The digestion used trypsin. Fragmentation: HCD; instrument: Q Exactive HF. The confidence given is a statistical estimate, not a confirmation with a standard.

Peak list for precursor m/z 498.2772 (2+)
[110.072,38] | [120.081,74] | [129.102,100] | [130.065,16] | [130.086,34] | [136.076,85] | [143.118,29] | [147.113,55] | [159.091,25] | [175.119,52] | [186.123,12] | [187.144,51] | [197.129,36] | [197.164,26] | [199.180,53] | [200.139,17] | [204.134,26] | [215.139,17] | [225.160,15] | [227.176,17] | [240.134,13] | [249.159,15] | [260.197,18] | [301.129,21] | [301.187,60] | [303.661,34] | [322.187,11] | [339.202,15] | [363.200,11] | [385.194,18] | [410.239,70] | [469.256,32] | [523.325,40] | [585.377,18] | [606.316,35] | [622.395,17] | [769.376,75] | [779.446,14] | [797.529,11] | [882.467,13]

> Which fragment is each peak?
110.072 immonium H; 120.081 immonium F; 136.076 immonium Y; 175.119 y1; 199.180 a2; 227.176 b2; 301.129 internal-YH; 303.661 y4 2+; 322.187 y2; 385.194 y5 2+; 469.256 y3; 606.316 y4; 769.376 y5; 882.467 y6

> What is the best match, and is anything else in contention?
IIYHFFR
Confidence in the match: 0.99

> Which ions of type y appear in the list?
y1, y2, y3, y4, y5 and y6.